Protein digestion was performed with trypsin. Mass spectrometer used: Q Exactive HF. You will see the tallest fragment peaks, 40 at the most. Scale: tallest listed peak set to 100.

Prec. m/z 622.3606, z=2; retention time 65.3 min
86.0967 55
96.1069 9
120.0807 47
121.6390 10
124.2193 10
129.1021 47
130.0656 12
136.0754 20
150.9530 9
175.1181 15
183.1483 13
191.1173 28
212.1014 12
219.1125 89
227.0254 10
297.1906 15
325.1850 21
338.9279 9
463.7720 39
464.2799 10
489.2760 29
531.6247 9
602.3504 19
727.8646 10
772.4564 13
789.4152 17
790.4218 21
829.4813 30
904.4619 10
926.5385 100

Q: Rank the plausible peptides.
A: FAVPGGLIGVGTR
Reliability: near certain

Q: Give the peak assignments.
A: 926.54 -> y(10), 219.11 -> b(2), 86.10 -> immonium L/I, 120.08 -> immonium F, 463.77 -> y(10)²⁺, 829.48 -> y(9), 489.28 -> y(5), 191.12 -> a(2), 325.19 -> internal AVPG, 602.35 -> y(6), 175.12 -> y(1), 772.46 -> y(8), 212.10 -> internal PGG

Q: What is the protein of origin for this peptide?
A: Eukaryotic translation initiation factor 2 subunit gamma (ASPBRDRAFT_66284, A0A1L9UHY7), residues 374 to 386.

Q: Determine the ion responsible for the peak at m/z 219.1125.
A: The peak at m/z 219.1125 is b(2): the first 2 residues (FA), charge 1+.

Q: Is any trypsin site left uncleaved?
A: Missed cleavages: none.